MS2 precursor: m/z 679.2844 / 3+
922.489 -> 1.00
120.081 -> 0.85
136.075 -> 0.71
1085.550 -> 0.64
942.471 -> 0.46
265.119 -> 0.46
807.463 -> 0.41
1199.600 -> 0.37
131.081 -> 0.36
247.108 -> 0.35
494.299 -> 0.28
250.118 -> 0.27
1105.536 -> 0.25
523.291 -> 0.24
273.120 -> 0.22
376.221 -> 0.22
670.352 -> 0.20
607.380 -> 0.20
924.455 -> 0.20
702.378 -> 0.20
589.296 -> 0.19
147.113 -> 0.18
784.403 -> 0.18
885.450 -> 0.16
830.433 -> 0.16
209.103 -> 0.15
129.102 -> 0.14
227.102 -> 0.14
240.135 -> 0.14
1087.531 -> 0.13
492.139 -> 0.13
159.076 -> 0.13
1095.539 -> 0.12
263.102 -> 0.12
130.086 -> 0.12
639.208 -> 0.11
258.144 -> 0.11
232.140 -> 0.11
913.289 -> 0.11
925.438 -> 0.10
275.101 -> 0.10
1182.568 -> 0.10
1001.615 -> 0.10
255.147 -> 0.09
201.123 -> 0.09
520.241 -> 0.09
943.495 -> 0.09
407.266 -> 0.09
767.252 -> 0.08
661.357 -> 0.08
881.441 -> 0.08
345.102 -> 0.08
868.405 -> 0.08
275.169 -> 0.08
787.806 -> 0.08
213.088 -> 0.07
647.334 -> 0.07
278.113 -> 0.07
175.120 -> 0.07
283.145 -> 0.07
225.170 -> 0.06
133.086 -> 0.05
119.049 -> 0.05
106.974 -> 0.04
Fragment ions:
mz,ion
120.081,immonium F
129.102,y1-H2O+
130.086,y1-NH3+
131.081,int. GT-CO
136.075,immonium Y
147.113,y1+
159.076,int. GT
258.144,y2-NH3+
263.102,int. FD
265.119,a2+
273.120,int. GTN
275.101,b2-H2O+
275.169,y2+
376.221,y3+
492.139,int. DDNM(ox)
523.291,y4+
670.352,y5+
767.252,b6-NH3+
784.403,y6+
885.450,y7+
924.455,y8-H2O+
925.438,y8-NH3+
942.471,y8+
1087.531,y9-H2O+
1105.536,y9+
Sequences that fit: {"EYFDDNM(ox)YGTNFFTQK": 0.99}
PTMs: oxidation on M7
Elemental formula: C92H122N20O31S
Theoretical neutral mass: 2034.8306 Da
Precursor mass error: +0.4 ppm
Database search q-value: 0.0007
From protein: Chloroplast lumen common family protein (KIW84_031785, A0A9D5B0S9)
Taxon: Pisum sativum
Measured neutral mass: 2034.831 Da

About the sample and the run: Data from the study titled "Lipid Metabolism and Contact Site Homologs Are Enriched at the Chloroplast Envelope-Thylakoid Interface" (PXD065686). Sample: Lathyrus oleraceus. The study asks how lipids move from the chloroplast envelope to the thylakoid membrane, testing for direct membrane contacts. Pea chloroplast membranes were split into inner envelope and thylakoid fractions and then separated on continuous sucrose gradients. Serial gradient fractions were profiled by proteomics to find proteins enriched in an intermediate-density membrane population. Digest: trypsin. Spectra were acquired on Orbitrap Eclipse.